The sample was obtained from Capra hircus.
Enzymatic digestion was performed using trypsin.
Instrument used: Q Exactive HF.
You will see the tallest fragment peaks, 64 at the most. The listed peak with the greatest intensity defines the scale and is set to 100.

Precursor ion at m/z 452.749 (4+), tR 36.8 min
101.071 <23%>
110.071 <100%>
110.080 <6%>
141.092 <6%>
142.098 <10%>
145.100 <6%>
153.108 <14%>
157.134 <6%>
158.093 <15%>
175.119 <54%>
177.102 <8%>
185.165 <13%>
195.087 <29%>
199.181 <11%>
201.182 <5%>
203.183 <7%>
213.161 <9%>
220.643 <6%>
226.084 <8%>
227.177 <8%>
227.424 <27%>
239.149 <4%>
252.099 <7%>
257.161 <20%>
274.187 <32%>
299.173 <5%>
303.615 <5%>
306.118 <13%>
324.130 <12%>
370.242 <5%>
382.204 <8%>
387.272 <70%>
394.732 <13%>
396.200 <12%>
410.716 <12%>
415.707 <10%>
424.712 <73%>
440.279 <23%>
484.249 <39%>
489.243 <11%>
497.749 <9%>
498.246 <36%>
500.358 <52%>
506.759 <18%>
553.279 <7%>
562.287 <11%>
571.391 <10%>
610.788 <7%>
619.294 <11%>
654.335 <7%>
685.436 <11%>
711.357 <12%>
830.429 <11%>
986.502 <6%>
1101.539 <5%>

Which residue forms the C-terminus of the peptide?
Arginine (R).

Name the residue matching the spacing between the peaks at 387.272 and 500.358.
Here the gap is 113.086, a match for leucine or isoleucine (L/I) with its residue mass of 113.084.

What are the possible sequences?
* (itraq8)-HGEYGFQNALIVR - 0.99

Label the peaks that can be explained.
[(101.071, "immonium Q"), (110.071, "immonium H"), (158.093, "y1-17"), (175.119, "y1"), (185.165, "internal IV-28"), (199.181, "internal LI-28"), (213.161, "internal IV"), (227.177, "internal LI"), (257.161, "y2-17"), (274.187, "y2"), (299.173, "internal NAL"), (370.242, "y3-17"), (387.272, "y3"), (396.200, "b4^2"), (415.707, "b5-18^2"), (424.712, "b5^2"), (489.243, "b6-18^2"), (498.246, "b6^2"), (500.358, "y4"), (553.279, "b7-18^2"), (562.287, "b7^2"), (571.391, "y5"), (610.788, "b8-17^2"), (619.294, "b8^2"), (685.436, "y6"), (711.357, "b10^2")]

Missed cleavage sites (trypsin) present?
No missed sites.